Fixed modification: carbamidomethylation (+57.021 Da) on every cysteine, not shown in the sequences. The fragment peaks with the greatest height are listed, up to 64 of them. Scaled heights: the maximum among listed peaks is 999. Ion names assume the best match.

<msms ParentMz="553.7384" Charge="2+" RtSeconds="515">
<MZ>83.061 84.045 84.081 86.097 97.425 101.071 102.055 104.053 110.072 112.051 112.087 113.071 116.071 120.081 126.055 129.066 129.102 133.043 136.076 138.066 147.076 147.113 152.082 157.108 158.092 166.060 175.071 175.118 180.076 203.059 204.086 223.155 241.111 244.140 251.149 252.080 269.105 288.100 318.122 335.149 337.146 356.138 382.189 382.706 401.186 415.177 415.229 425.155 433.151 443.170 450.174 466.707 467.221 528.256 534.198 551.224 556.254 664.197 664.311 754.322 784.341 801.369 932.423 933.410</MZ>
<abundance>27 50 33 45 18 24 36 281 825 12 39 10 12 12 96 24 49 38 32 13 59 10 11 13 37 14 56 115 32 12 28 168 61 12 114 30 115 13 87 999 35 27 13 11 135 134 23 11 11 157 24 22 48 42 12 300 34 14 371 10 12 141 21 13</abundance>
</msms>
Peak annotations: {"imm(L/I)": 86.10, "imm(M)": 104.05, "imm(H)": 110.07, "imm(R-NH3)": 112.09, "imm(C(cam))": 133.04, "a2": 147.08, "y1-H2O": 157.11, "y1-NH3": 158.09, "b2": 175.07, "y1": 175.12, "internal-HI-CO": 223.16, "internal-MH-CO": 241.11, "internal-HI": 251.15, "internal-MH": 269.11, "b3-H2O": 288.10, "y2-NH3": 318.12, "y2": 335.15, "internal-SMH": 356.14, "internal-MHI": 382.19, "y6 2+": 401.19, "a4": 415.18, "b4-H2O": 425.16, "y3-NH3": 433.15, "b4": 443.17, "y3": 450.17, "y7 2+": 466.71, "internal-HITD": 467.22, "a5": 528.26, "y4-NH3": 534.20, "y4": 551.22, "b5": 556.25, "y5": 664.31, "b7-H2O": 754.32, "y6-NH3": 784.34, "y6": 801.37}
Putative peptide: SSMHITDCR (99%)
Monoisotopic mass: 1105.4645 Da; Matched intensity: 86%; Source protein: Ribonuclease pancreatic (RNASE1, P07998); Taxon: Homo sapiens

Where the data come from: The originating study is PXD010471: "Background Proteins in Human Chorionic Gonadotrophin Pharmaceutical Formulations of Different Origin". Organism of origin: Homo sapiens. Formulations dissolved in 50 mM TEAB, reduced with DTT, alkylated with iodoacetamide, trypsin-digested overnight; LC-MS/MS on a Q Exactive. Cleavage enzyme: trypsin. Acquired on Q Exactive with HCD.